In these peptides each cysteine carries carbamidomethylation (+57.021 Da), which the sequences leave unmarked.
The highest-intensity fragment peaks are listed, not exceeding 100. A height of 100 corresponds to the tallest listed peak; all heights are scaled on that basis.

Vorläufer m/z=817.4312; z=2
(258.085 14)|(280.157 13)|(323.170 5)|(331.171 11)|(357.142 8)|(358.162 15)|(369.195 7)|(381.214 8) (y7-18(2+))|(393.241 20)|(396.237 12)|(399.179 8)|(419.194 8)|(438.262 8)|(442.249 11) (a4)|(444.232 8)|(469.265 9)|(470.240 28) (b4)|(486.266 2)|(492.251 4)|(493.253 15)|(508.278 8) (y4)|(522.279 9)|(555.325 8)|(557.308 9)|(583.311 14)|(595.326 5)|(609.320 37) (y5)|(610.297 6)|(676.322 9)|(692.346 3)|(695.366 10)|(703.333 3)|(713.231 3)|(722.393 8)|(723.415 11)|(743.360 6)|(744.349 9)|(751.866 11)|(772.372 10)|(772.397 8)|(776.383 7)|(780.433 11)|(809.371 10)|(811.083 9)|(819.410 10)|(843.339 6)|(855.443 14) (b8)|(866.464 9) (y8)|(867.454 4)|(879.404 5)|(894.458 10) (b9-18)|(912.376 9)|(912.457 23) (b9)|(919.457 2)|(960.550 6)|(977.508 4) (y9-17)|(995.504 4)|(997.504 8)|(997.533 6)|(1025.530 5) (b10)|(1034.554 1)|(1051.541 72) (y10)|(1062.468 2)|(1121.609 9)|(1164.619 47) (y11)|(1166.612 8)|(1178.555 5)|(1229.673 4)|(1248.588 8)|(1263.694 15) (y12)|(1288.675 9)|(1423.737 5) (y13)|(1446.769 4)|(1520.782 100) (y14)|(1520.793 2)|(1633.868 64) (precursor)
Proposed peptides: {"IPCVLGQSGITDFVK": 0.99}
Theoretical neutral mass: 1632.8545 Da | Error: -4.1 ppm | Share of listed intensity explained: 50% | Cleavages seen: 10 of 14 | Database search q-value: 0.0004 | Protein match: L-lactate dehydrogenase C chain (Ldhc, P00342) | Protein's organism: Mus musculus | Precursor neutral mass: 1632.848 Da | Cleavage: one end was not made by the enzyme

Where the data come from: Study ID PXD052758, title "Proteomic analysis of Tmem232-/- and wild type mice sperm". The sample comes from Mus musculus. Experimental condition: material: sperm from caudal epididymis; time: 8 weeks old; multiplexed genotypes: Tmem232 knockout and wild type. Enzyme used for proteolysis: trypsin. The measurements were made on timsTOF Pro. Fragments with a clear isotope pattern were recalculated as singly charged ions.